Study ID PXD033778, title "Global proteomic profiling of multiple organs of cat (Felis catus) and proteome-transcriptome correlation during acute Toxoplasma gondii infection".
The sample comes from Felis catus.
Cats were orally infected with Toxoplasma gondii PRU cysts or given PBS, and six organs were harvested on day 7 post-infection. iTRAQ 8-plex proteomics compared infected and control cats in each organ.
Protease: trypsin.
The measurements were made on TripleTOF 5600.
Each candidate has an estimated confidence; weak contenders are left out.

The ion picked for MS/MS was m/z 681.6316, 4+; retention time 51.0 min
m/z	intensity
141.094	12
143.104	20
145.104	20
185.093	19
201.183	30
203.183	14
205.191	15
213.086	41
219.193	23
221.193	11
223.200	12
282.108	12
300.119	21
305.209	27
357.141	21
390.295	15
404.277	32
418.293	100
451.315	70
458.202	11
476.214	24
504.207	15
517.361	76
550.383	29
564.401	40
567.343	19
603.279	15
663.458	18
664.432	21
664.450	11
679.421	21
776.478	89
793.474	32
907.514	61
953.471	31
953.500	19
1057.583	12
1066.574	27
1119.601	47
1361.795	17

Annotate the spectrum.
451.315 [y1 +K[iTRAQ8plex]] | 564.401 [y2 +L] | 679.421 [y3 +D] | 776.478 [y4 +P] | 418.293 [b1 +[iTRAQ8plex]-I] | 517.361 [b2 +V] | 664.432 [b3 +F] | 793.474 [b4 +E] | 907.514 [b5 +N] | 1119.601 [b7 +PD] | 390.295 [a1] | 213.086 [PD internal] | 282.108 [DPS-H2O internal] | 300.119 [DPS internal] | 357.141 [PSDG internal] | 504.207 [PSDGF internal] | 305.209 [intact tag]

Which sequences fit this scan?
* [iTRAQ8plex]-IVFENPDPSDGFVLIPDLK[iTRAQ8plex] (almost certain)

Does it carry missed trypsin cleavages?
Missed cleavages: none.

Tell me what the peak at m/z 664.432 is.
The ion b3 accounts for m/z 664.432: the first 3 residues (IVF), charge 1+.

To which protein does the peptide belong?
m7GpppX diphosphatase (ST3GAL4, A0ABI7Z2D5), residues 189 to 207.